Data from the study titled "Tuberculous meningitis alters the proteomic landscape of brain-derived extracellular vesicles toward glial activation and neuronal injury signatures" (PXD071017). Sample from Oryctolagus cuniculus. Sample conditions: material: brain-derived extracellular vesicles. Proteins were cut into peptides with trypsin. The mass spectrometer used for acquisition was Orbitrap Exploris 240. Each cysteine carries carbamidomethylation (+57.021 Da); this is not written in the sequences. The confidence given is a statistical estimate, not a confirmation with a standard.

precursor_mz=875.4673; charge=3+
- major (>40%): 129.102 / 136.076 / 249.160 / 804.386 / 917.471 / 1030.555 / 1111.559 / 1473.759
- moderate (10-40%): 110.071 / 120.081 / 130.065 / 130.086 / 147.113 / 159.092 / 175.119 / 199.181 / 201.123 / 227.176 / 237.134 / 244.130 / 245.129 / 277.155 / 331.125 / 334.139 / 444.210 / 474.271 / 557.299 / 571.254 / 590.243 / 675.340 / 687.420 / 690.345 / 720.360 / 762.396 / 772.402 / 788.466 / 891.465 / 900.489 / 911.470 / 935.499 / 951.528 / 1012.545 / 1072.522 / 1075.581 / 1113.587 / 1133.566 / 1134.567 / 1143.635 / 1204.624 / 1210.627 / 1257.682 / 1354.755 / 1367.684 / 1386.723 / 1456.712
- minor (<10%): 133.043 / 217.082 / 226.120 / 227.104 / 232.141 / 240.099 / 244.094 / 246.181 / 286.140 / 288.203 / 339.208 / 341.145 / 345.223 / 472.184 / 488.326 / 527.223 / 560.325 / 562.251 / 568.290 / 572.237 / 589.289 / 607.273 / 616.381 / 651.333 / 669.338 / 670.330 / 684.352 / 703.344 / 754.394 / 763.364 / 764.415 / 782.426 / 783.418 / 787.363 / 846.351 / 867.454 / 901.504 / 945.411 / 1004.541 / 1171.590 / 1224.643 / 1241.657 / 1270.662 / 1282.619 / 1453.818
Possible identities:
#1 ILMDKPEMNVVLQNVKPDQWVK (very strong)
Modifications: none; Elemental formula: C118H194N30O33S2; Theoretical neutral mass: 2623.3866 Da; Precursor mass error: -2.5 ppm; Bond coverage: 13 of 21; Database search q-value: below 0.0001; Measured neutral mass: 2623.380 Da
What each peak is: y1-H2O = 129.10, y1-NH3 = 130.09, y1 = 147.11, imm. W = 159.09, a2 = 199.18, b2 = 227.18, y2 = 246.18, y9++ = 557.30, y4 = 560.33, y5 = 675.34, y6-H2O = 754.39, y6 = 772.40, y7 = 900.49, y17++ = 1012.55, b9 = 1072.52, y9 = 1113.59, b10 = 1171.59, y10-NH3 = 1224.64, y10 = 1241.66, b11 = 1270.66, y11 = 1354.76, y12 = 1453.82
Probably mixed in: VHTVMTLEQQDMVCYTAQTLVR [z=3] - y1 = 175.12, b2 = 237.13, b5 = 568.29, y5 = 616.38, b6 = 669.34, y6 = 687.42, b7 = 782.43, y7 = 788.47, b8 = 911.47, y8 = 951.53, y9 = 1111.56, y10 = 1210.63, b11 = 1282.62